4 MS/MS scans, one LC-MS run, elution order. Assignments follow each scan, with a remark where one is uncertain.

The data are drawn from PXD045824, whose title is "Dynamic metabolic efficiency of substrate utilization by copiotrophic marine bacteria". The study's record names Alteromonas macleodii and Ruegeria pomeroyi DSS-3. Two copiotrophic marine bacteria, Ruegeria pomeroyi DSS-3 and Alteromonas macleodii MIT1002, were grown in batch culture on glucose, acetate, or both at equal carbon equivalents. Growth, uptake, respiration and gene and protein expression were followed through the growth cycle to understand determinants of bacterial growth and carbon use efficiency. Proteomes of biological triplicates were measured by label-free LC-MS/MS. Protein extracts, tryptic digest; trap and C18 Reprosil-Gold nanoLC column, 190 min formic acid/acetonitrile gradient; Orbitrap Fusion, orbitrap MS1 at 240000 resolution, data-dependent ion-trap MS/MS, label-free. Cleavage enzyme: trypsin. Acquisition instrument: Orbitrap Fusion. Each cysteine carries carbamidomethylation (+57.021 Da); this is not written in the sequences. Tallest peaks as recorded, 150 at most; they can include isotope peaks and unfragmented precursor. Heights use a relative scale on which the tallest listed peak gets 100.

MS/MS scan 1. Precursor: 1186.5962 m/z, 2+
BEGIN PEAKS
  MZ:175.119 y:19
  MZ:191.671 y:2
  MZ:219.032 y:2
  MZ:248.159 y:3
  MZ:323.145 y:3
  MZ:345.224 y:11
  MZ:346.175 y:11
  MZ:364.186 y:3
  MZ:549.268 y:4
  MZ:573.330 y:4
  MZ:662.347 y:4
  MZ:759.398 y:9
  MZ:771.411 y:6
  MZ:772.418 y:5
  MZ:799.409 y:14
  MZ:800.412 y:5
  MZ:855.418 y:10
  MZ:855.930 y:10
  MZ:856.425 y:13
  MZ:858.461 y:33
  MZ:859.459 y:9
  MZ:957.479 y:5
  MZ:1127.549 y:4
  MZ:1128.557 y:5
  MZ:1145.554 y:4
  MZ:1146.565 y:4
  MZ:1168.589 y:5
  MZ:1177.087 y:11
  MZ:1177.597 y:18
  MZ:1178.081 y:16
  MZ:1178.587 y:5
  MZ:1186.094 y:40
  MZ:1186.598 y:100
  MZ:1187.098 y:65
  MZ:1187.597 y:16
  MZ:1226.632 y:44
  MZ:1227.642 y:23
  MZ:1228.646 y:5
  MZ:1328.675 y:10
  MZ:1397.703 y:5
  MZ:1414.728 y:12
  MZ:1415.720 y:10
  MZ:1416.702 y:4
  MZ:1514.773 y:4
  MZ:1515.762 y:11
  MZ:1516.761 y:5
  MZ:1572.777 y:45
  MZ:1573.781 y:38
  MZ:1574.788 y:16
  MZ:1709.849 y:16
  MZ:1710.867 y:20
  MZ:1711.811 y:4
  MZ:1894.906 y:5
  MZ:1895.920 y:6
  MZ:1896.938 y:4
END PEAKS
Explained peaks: 175.119 -> y1 | 345.224 -> y3 | 573.330 -> y5 | 759.398 -> y7 | 858.461 -> y8 | 1226.632 -> y12 | 1414.728 -> y14 | 1515.762 -> y15 | 1572.777 -> y16 | 1709.849 -> y17 | 855.418 -> y17++ | 1894.906 -> y19 | 364.186 -> b3 | 662.347 -> b6 | 799.409 -> b7 | 856.425 -> b8 | 957.479 -> b9 | 1145.554 -> b11 | 1397.703 -> y14-NH3 | 346.175 -> b3-H2O | 1127.549 -> b11-H2O | 771.411 -> a7 | 1177.087 -> precursor-H2O++ | 1177.597 -> precursor-NH3++ | 1186.094 -> precursor++ | 323.145 -> internal NAH | 772.418 -> a7 isotope | 800.412 -> b7 isotope | 859.459 -> y8 isotope | 1128.557 -> b11-H2O isotope | 1146.565 -> b11 isotope | 1186.598 -> precursor++ isotope | 1187.098 -> precursor++ 2nd isotope | 1187.597 -> precursor++ 3rd isotope | 1227.642 -> y12 isotope | 1228.646 -> y12 2nd isotope | 1415.720 -> y14 isotope | 1516.761 -> y15 isotope | 1573.781 -> y16 isotope | 1574.788 -> y16 2nd isotope | 1895.920 -> y19 isotope | 1896.938 -> y19 2nd isotope
Peptide candidates:
1. ISYINAHGTSTPVGDVGEVEAVR isolated at M+1 0.99
Molecular formula: C102H163N29O36
Species: Ruegeria pomeroyi

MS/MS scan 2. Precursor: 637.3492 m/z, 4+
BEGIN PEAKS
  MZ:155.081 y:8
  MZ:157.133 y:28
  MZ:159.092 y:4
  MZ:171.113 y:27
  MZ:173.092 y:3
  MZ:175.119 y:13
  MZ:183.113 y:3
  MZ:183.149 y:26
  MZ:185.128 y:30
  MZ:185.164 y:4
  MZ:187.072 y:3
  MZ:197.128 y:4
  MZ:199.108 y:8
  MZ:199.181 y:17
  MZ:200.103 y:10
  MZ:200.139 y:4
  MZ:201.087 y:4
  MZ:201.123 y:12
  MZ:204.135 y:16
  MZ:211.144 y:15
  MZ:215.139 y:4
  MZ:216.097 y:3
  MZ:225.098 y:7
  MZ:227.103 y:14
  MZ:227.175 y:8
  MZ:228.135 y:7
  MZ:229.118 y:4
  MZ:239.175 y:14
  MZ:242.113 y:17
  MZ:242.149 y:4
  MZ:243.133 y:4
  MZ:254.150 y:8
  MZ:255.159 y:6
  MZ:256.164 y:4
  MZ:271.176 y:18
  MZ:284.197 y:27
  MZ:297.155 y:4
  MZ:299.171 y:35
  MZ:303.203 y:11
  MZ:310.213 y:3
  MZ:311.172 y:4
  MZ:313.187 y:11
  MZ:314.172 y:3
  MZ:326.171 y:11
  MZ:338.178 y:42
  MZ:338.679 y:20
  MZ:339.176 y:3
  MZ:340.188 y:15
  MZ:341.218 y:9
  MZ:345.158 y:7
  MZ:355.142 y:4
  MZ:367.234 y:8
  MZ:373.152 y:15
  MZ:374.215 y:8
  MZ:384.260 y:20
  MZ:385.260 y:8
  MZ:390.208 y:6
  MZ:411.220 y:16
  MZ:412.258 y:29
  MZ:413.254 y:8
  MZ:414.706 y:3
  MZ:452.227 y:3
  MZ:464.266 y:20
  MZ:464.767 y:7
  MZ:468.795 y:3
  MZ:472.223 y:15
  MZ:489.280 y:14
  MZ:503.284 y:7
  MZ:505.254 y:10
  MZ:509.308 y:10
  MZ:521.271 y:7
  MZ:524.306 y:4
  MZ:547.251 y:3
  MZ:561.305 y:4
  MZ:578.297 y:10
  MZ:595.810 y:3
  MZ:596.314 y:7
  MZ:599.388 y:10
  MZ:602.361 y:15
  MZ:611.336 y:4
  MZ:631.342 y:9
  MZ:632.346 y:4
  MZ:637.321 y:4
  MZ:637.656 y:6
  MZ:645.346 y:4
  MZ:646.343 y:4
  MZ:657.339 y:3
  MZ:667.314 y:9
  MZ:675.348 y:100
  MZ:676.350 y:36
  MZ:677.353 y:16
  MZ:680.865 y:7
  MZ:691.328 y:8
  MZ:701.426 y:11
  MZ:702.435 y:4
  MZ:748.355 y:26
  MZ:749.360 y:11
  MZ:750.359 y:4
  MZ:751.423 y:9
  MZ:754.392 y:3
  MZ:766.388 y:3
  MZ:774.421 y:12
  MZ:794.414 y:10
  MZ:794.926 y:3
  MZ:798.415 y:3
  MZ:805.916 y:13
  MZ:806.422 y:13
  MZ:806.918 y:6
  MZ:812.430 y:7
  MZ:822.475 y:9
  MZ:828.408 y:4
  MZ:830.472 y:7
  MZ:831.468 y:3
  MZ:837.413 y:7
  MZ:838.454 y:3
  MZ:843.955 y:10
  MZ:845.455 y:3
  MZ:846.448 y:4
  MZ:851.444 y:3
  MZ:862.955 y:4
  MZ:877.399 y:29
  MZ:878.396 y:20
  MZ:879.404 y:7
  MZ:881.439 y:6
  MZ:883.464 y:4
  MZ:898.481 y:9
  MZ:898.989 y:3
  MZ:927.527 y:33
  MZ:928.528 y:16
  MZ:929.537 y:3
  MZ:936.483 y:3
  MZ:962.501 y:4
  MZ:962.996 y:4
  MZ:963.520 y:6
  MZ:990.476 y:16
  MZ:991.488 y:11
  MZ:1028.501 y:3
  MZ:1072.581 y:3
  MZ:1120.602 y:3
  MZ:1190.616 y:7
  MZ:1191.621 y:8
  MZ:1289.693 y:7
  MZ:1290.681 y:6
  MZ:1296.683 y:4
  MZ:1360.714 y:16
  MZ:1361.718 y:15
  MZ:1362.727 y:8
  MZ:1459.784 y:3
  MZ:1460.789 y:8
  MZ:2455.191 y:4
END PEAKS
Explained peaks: 204.135 -> y2 | 303.203 -> y3 | 521.271 -> y5 | 578.297 -> y6 | 675.348 -> y7 | 338.178 -> y7++ | 774.421 -> y8 | 845.455 -> y9 | 1072.581 -> y11 | 1296.683 -> y13 | 805.916 -> y16++ | 962.501 -> y19++ | 185.128 -> b2 | 313.187 -> b4 | 412.258 -> b5 | 509.308 -> b6 | 822.475 -> b9 | 657.339 -> y7-H2O | 1191.621 -> y12-H2O | 596.314 -> y12-H2O++ | 157.133 -> a2 | 384.260 -> a5 | 200.103 -> internal AAG | 228.135 -> internal AGV | 242.113 -> internal PGS | 254.150 -> internal GVP | 299.171 -> internal QVA | 310.213 -> internal VPI | 314.172 -> internal IEA | 340.188 -> internal PIE | 367.234 -> internal GVPI | 373.152 -> internal PGSM | 452.227 -> internal QVSH | 472.223 -> internal PGSMV | 524.306 -> internal PIEAI | 611.336 -> internal PIEAIS | 338.679 -> y7++ isotope | 385.260 -> a5 isotope | 676.350 -> y7 isotope | 677.353 -> y7 2nd isotope | 806.422 -> y16++ isotope | 806.918 -> y16++ 2nd isotope | 962.996 -> y19++ isotope
Peptide candidates:
1. IAAGVPIEAISQVSHQVAVPGSMVGK isolated at M+1 0.98
Molecular formula: C112H189N31O34S
Species: Ruegeria pomeroyi

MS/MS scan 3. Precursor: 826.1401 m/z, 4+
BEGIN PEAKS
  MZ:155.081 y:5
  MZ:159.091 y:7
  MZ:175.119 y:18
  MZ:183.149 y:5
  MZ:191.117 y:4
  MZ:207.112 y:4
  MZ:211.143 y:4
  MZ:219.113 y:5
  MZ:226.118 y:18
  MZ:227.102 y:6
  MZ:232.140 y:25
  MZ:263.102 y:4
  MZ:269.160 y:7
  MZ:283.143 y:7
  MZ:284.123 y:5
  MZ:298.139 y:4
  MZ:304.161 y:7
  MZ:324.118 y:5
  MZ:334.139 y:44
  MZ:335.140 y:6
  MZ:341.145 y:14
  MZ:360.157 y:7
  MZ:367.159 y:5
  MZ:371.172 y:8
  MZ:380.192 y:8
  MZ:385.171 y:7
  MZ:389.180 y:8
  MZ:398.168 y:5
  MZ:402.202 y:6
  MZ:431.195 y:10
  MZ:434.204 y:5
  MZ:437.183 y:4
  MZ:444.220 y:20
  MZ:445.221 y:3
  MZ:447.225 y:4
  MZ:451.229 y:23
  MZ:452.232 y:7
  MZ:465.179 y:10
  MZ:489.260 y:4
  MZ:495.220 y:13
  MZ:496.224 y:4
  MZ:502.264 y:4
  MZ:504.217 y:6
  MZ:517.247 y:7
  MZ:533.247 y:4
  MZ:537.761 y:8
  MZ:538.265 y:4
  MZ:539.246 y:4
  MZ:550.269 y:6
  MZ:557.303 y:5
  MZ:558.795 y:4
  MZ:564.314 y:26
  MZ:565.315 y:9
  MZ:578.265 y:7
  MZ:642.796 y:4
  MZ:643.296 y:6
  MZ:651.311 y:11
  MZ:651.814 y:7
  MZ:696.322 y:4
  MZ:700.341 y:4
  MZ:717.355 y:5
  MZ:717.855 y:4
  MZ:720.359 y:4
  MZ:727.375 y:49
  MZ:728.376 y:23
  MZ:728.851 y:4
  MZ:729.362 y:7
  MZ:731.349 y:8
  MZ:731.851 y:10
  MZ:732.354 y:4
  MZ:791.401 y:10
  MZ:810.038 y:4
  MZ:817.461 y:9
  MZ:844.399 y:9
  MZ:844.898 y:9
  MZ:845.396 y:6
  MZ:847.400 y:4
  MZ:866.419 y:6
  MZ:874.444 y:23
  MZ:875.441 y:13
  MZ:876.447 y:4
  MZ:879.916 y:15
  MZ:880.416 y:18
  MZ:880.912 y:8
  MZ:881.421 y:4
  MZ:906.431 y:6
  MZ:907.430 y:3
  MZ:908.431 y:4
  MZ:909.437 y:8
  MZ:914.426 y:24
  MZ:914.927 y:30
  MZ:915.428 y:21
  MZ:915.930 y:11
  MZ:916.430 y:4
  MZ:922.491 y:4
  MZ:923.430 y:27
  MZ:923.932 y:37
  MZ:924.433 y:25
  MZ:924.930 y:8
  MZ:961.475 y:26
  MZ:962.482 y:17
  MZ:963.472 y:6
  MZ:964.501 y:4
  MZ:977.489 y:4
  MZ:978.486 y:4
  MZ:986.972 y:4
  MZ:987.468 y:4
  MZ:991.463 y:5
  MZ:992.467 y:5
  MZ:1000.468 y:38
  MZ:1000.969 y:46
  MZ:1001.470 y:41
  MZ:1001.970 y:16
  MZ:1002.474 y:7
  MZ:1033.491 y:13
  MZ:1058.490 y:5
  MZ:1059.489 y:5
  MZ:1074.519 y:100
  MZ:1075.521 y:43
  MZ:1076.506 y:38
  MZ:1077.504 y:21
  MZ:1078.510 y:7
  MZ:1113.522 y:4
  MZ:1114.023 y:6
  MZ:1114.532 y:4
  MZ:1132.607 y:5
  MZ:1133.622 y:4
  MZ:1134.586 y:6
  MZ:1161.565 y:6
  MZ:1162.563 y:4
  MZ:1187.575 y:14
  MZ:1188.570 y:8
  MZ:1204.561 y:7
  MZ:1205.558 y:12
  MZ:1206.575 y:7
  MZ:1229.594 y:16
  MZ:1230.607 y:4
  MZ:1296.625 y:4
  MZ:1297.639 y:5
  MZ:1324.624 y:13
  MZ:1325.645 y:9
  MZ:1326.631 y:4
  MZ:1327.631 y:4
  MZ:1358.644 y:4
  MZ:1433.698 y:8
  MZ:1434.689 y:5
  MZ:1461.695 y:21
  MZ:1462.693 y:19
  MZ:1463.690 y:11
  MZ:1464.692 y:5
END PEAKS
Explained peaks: 175.119 -> y1 | 304.161 -> y2 | 451.229 -> y3 | 226.118 -> y3++ | 564.314 -> y4 | 727.375 -> y5 | 874.444 -> y6 | 961.475 -> y7 | 1076.506 -> y8 | 1204.561 -> y9 | 651.311 -> y10++ | 1358.644 -> y11 | 504.217 -> b4 | 700.341 -> b6 | 1161.565 -> b10 | 1324.624 -> b11 | 1461.695 -> b12 | 731.349 -> b12++ | 844.399 -> b14++ | 879.916 -> b15++ | 923.430 -> b16++ | 1000.468 -> b18++ | 434.204 -> y3-NH3 | 1058.490 -> y8-H2O | 642.796 -> y10-NH3++ | 914.426 -> b16-H2O++ | 991.463 -> b18-H2O++ | 1433.698 -> a12 | 155.081 -> internal PG | 227.102 -> internal PE | 298.139 -> internal PEA | 341.145 -> internal PQD | 380.192 -> internal PGPQ | 385.171 -> internal PEAS | 398.168 -> internal SFY | 495.220 -> internal PGPQD | 539.246 -> internal PEASPG | 452.232 -> y3 isotope | 496.224 -> internal PGPQD isotope | 565.315 -> y4 isotope | 643.296 -> y10-NH3++ isotope | 651.814 -> y10++ isotope | 728.376 -> y5 isotope | 731.851 -> b12++ isotope | 732.354 -> b12++ 2nd isotope | 844.898 -> b14++ isotope | 845.396 -> b14++ 2nd isotope | 875.441 -> y6 isotope | 876.447 -> y6 2nd isotope | 880.416 -> b15++ isotope | 880.912 -> b15++ 2nd isotope | 881.421 -> b15++ 3rd isotope | 914.927 -> b16-H2O++ isotope | 915.428 -> b16-H2O++ 2nd isotope | 915.930 -> b16-H2O++ 3rd isotope | 923.932 -> b16++ isotope | 924.433 -> b16++ 2nd isotope | 924.930 -> b16++ 3rd isotope | 962.482 -> y7 isotope | 1000.969 -> b18++ isotope | 1001.470 -> b18++ 2nd isotope | 1001.970 -> b18++ 3rd isotope | 1059.489 -> y8-H2O isotope | 1077.504 -> y8 isotope | 1078.510 -> y8 2nd isotope | 1162.563 -> b10 isotope | 1205.558 -> y9 isotope | 1434.689 -> a12 isotope | 1462.693 -> b12 isotope | 1463.690 -> b12 2nd isotope | 1464.692 -> b12 3rd isotope
Peptide candidates:
1. MSERPVFSVQYHPEASPGPQDSFYLFER isolated at M+1 0.99
Molecular formula: C150H214N38O45S
Species: Ruegeria pomeroyi

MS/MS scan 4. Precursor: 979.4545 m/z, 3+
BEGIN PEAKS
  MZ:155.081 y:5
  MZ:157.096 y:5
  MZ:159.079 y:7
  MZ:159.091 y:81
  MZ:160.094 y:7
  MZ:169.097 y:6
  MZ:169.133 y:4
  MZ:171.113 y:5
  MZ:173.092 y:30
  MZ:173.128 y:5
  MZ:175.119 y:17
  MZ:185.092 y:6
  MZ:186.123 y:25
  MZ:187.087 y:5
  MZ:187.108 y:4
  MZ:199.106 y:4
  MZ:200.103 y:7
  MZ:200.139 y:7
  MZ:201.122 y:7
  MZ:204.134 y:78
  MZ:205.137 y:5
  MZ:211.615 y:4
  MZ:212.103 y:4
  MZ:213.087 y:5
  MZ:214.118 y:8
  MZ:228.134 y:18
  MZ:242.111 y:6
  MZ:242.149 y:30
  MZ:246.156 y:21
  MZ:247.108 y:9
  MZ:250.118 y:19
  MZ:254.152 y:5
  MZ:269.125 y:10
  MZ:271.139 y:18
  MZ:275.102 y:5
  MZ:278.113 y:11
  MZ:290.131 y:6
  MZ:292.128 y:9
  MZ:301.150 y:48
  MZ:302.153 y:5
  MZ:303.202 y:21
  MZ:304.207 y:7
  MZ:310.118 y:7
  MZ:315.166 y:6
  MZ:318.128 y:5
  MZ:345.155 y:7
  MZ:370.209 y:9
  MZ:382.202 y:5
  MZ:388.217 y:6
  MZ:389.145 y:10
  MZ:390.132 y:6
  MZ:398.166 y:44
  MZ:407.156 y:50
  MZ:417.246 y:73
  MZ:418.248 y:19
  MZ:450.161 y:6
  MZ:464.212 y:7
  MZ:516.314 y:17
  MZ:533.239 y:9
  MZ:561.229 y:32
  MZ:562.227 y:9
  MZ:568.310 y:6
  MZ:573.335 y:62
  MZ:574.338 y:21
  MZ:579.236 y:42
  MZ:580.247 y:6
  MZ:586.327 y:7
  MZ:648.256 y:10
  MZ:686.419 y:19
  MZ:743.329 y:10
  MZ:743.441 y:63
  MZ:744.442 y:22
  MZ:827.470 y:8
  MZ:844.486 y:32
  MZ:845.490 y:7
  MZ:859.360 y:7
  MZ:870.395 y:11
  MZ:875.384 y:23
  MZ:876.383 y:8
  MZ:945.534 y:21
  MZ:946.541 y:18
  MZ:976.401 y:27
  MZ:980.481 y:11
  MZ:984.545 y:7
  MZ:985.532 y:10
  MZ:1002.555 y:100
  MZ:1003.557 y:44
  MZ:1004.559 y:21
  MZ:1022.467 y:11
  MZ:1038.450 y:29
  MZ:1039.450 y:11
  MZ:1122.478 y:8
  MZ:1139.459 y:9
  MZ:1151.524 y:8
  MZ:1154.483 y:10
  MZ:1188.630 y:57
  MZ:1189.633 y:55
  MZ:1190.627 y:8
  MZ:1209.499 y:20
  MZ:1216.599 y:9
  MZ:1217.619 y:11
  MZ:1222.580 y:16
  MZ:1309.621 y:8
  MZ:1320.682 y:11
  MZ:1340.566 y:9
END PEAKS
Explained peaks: 204.134 -> y2 | 303.202 -> y3 | 417.246 -> y4 | 516.314 -> y5 | 573.335 -> y6 | 686.419 -> y7 | 743.441 -> y8 | 844.486 -> y9 | 945.534 -> y10 | 1002.555 -> y11 | 1188.630 -> y12 | 173.092 -> b2 | 301.150 -> b3 | 464.212 -> b4 | 579.236 -> b5 | 976.401 -> b9 | 1139.459 -> b10 | 186.123 -> y2-H2O | 187.108 -> y2-NH3 | 984.545 -> y11-H2O | 985.532 -> y11-NH3 | 155.081 -> b2-H2O | 561.229 -> b5-H2O | 157.096 -> internal GV | 171.113 -> internal GL | 173.128 -> internal SI-CO | 185.092 -> internal DP-CO | 200.103 -> internal AQ | 200.139 -> internal IN-CO | 201.122 -> internal SI | 213.087 -> internal DP | 214.118 -> internal VN | 228.134 -> internal IN | 250.118 -> internal NY-CO | 269.125 -> internal PGN | 271.139 -> internal GVN | 278.113 -> internal NY | 290.131 -> internal MW-CO | 292.128 -> internal QY | 315.166 -> internal SIN | 318.128 -> internal MW | 345.155 -> internal WGT | 370.209 -> internal GVNV | 398.166 -> internal PGNE | 407.156 -> internal QYD | 159.091 -> imm(W) | 160.094 -> imm(W) isotope | 205.137 -> y2 isotope | 302.153 -> b3 isotope | 304.207 -> y3 isotope | 418.248 -> y4 isotope | 562.227 -> b5-H2O isotope | 574.338 -> y6 isotope | 744.442 -> y8 isotope | 845.490 -> y9 isotope | 946.541 -> y10 isotope | 1003.557 -> y11 isotope | 1004.559 -> y11 2nd isotope | 1189.633 -> y12 isotope | 1190.627 -> y12 2nd isotope
Peptide candidates:
1. TAQYDPGNEYSINYMWGTTGLGVNVGK isolated at M+1 0.70
2. TAQYDPGNEYSIN(deam)YMWGTTGLGVNVGK 0.25
The 1 Da shift has two readings: isotope or deamidation.
Species: Ruegeria pomeroyi